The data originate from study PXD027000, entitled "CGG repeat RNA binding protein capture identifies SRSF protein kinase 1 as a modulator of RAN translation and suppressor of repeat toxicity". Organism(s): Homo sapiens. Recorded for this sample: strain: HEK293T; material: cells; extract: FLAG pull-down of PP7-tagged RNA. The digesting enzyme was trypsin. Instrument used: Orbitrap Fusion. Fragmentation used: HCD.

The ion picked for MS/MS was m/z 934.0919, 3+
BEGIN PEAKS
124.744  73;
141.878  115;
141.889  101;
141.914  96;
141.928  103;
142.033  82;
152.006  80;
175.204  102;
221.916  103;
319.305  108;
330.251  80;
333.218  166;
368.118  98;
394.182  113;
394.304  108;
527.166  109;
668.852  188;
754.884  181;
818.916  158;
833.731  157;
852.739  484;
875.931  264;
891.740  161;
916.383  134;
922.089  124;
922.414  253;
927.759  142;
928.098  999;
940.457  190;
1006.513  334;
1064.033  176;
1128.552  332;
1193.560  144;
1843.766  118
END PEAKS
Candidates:
#1 EDGNEEDK[Label:2H(4)]ENQGDETQGQQPPQR[Label:13C(6)]R[Label:13C(6)] (confidence 90%)
PTMs: a SILAC label on K8, a heavy SILAC label on R23 and a heavy SILAC label on R24; Chemical formula: C96[13C]12H166[2H]4N38O49; Precursor error: -3.3 ppm; Share of listed intensity explained: 61%; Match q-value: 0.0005; Measured neutral mass: 2799.254 Da; Order not shown by the fragments: E1-D2, N4-E5, G12-D13, E14-Q19, P20-R24
Peak annotations: 333.218 is y(5)++, 668.852 is y(11)++, 754.884 is y(13)++, 818.916 is y(14)++, 875.931 is y(15)++, 940.457 is y(16)++, 1006.513 is y(17)++, 1064.033 is y(18)++, 1128.552 is y(19)++, 833.731 is y(21)+++, 852.739 is y(22)+++, 527.166 is b(5)-H2O+, 928.098 is precursor-H2O+++